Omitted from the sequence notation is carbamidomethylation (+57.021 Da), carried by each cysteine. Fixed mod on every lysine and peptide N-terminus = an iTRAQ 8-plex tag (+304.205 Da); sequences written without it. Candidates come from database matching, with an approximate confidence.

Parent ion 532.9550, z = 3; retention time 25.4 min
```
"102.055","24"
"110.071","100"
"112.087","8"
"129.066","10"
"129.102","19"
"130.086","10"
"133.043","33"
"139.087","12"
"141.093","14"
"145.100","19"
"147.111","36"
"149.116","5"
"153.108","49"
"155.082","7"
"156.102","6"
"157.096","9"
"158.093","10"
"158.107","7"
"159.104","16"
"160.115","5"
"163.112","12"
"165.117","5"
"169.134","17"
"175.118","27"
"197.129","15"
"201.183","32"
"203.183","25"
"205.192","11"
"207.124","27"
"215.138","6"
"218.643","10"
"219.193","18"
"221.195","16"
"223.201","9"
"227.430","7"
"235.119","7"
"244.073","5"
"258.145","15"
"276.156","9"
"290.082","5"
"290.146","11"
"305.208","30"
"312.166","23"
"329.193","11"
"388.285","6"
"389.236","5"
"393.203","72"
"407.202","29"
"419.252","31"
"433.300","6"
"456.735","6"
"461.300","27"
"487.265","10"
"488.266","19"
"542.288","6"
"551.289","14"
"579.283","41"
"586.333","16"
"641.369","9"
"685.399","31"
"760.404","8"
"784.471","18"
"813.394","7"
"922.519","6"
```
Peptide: NCPHVVVGTPGR [confident, 99%]
Mods: only the fixed ones
Formula: C61[13C]7H113N22[15N]O19S
Monoisotopic mass: 1595.8509 Da
Error: -4.8 ppm
Bond coverage: 8 of 11
From protein: Spliceosome RNA helicase DDX39B (DDX39A, A0A452F7H2)
Observed mass: 1595.843 Da
Annotation:
  110.071 immonium H
  112.087 immonium R-NH3
  133.043 immonium C(cam)
  158.093 y(1)-NH3
  175.118 y(1)
  258.145 internal-VGT
  312.166 y(3)-NH3
  329.193 y(3)
  407.202 b(4)++
  419.252 b(1)
  456.735 b(5)++
  487.265 y(5)
  551.289 a(2)
  579.283 b(2)
  586.333 y(6)
  685.399 y(7)
  784.471 y(8)
  813.394 b(4)

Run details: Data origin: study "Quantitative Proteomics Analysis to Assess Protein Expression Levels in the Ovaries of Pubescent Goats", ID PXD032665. Derived from Capra hircus. The sample: strain: Anhui white goat; material: ovary; itraq mix: prepubertal and pubertal ovaries. The proteins had been digested by trypsin. Instrument used: Q Exactive HF.